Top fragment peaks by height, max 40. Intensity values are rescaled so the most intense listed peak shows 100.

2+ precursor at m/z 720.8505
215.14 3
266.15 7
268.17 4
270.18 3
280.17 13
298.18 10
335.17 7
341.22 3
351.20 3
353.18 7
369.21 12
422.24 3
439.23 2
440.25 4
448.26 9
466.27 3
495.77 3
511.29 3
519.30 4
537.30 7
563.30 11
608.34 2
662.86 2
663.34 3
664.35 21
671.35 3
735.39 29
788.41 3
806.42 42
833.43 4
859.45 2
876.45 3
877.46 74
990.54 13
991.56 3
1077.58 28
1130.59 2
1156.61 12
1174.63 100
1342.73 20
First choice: S[Phospho]VPSIAAATGTHSR[Label:13C(6)]
Assignment confidence: firm, 99%
Mods: phosphorylation on S1 and a heavy SILAC label on R14
Calculated monoisotopic mass: 1439.6865 Da
Mass error: -0.1 ppm
Backbone bonds with an ion: 9 of 13
Organism: Homo sapiens
Neutral mass: 1439.686 Da
Residues whose order the peaks leave open: S1-V2, G10-H12, S13-R14
Matched peaks:
268.17 y2
563.30 y5
664.35 y6
735.39 y7
806.42 y8
877.46 y9
439.23 y9++
990.54 y10
495.77 y10++
1077.58 y11
1174.63 y12
788.41 y8-H2O
859.45 y9-H2O
1156.61 y12-H2O
266.15 b3-H3PO4
353.18 b4-H3PO4
466.27 b5-H3PO4
537.30 b6-H3PO4
608.34 b7-H3PO4
280.17 PSI-H2O internal
298.18 PSI internal
369.21 PSIA internal
440.25 PSIAA internal
511.29 PSIAAA internal

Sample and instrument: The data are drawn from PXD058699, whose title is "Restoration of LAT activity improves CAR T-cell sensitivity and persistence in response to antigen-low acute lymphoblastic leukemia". Taxon: Homo sapiens. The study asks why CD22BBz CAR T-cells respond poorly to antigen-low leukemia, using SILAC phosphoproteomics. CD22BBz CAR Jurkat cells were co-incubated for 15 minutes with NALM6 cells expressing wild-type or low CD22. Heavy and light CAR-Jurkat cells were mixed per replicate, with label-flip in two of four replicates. Proteins were digested with trypsin. Instrument: Q Exactive HF-X. Fragment m/z values are singly charged equivalents where a charge could be assigned, and as recorded otherwise.